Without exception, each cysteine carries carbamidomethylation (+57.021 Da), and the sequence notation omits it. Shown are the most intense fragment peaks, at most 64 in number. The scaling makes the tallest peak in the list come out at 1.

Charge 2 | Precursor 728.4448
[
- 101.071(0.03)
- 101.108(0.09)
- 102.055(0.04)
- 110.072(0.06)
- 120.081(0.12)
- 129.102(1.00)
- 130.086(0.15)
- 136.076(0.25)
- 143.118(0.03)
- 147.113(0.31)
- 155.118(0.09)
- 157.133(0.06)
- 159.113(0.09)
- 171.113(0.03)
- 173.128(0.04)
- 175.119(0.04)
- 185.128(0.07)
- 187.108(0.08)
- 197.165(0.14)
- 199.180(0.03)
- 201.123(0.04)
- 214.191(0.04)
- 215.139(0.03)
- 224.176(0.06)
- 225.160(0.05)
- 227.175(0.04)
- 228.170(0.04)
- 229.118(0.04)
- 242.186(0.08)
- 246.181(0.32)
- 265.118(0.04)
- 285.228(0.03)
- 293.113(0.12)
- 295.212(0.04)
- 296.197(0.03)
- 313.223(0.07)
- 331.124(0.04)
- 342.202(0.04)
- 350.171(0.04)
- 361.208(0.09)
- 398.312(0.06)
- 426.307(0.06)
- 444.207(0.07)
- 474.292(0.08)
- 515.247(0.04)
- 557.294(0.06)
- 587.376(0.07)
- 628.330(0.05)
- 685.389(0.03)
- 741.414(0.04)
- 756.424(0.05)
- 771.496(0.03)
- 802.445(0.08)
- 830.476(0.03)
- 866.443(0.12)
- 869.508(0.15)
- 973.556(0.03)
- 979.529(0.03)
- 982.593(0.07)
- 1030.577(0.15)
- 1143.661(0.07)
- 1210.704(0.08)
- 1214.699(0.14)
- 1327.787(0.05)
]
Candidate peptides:
  KLAIGSN[+0.9840]AIILDVK	0.95
PTMs: deamidation on N7
Share of listed intensity explained: 69%
Bonds covered: 12 of 13
Protein match: Pyrimidine-nucleoside phosphorylase (SAMN05660923_02551, A0A1H3CU02)
Protein positions: 188-201
Order not shown by the fragments: S6-N7
Ion assignments:
[
- 101.071(0.03) = unknown
- 101.108(0.09) = a1
- 102.055(0.04) = unknown
- 110.072(0.06) = unknown
- 120.081(0.12) = unknown
- 129.102(1.00) = y1-H2O
- 130.086(0.15) = y1-NH3
- 136.076(0.25) = unknown
- 143.118(0.03) = int. IG-CO
- 147.113(0.31) = y1
- 155.118(0.09) = unknown
- 157.133(0.06) = int. LA-CO
- 159.113(0.09) = unknown
- 171.113(0.03) = int. IG
- 173.128(0.04) = unknown
- 175.119(0.04) = unknown
- 185.128(0.07) = int. LA
- 187.108(0.08) = unknown
- 197.165(0.14) = unknown
- 199.180(0.03) = int. II-CO
- 201.123(0.04) = int. LD-CO
- 214.191(0.04) = a2
- 215.139(0.03) = unknown
- 224.176(0.06) = b2-H2O
- 225.160(0.05) = b2-NH3
- 227.175(0.04) = int. II
- 228.170(0.04) = y2-H2O
- 229.118(0.04) = int. LD
- 242.186(0.08) = b2
- 246.181(0.32) = y2
- 265.118(0.04) = unknown
- 285.228(0.03) = a3
- 293.113(0.12) = unknown
- 295.212(0.04) = b3-H2O
- 296.197(0.03) = b3-NH3
- 313.223(0.07) = b3
- 331.124(0.04) = int. GSN[+0.9840]A
- 342.202(0.04) = int. ILD
- 350.171(0.04) = unknown
- 361.208(0.09) = y3
- 398.312(0.06) = a4
- 426.307(0.06) = b4
- 444.207(0.07) = unknown
- 474.292(0.08) = y4
- 515.247(0.04) = unknown
- 557.294(0.06) = unknown
- 587.376(0.07) = y5
- 628.330(0.05) = unknown
- 685.389(0.03) = b7
- 741.414(0.04) = unknown
- 756.424(0.05) = b8
- 771.496(0.03) = y7
- 802.445(0.08) = unknown
- 830.476(0.03) = unknown
- 866.443(0.12) = unknown
- 869.508(0.15) = b9
- 973.556(0.03) = y9
- 979.529(0.03) = unknown
- 982.593(0.07) = b10
- 1030.577(0.15) = y10
- 1143.661(0.07) = y11
- 1210.704(0.08) = b12
- 1214.699(0.14) = y12
- 1327.787(0.05) = y13
]

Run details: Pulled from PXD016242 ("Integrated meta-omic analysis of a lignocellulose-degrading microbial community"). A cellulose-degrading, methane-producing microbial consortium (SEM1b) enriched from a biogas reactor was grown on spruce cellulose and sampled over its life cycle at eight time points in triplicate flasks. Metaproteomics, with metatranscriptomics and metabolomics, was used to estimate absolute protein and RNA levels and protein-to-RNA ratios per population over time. Sample details: organism: SEM1b microbial consortium (Ruminiclostridium thermocellum, Coprothermobacter proteolyticus, Methanothermobacter thermautotrophicus and others); material: cells from culture; medium: spruce cellulose medium; time: 23 h. Digestion enzyme: trypsin. Run on Q Exactive, fragmented with HCD.